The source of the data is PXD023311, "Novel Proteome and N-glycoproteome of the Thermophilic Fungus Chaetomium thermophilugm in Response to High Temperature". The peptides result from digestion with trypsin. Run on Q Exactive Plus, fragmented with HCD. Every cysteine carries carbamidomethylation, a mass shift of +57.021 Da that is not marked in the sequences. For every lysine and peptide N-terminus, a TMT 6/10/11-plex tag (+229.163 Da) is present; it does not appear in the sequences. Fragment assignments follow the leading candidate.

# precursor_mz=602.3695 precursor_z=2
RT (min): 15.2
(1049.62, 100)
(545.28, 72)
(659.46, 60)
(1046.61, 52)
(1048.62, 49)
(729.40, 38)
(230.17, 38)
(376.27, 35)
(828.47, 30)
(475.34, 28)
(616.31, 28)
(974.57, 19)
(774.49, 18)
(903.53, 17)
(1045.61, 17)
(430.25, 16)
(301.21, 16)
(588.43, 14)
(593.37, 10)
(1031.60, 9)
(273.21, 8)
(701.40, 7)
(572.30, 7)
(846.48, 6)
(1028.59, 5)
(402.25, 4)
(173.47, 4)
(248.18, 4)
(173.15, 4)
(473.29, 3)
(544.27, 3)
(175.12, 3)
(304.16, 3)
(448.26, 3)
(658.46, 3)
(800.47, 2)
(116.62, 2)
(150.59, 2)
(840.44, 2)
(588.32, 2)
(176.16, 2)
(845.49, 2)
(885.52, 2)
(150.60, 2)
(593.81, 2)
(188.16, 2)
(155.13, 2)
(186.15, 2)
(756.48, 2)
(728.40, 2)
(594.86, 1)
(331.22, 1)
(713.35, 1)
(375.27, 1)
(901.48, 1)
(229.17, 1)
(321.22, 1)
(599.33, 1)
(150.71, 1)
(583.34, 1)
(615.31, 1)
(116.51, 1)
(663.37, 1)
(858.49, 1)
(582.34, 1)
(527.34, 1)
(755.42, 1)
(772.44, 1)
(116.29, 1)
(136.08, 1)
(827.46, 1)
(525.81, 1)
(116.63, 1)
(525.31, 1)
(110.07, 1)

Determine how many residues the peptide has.
Length: 7 residues.

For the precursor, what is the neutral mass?
A neutral mass of 1202.724 Da follows from (m/z − 1.00728) × 2.

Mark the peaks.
{"376.27": "y1", "475.34": "y2", "588.43": "y3", "659.46": "y4", "774.49": "y5", "903.53": "y6", "301.21": "b1", "430.25": "b2", "545.28": "b3", "616.31": "b4", "729.40": "b5", "828.47": "b6", "756.48": "y5-18", "885.52": "y6-18", "273.21": "a1", "402.25": "a2", "588.32": "a4", "701.40": "a5", "800.47": "a6", "593.37": "parent-18^2", "230.17": "cleaved tag"}

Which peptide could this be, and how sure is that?
  AEDAIVK	high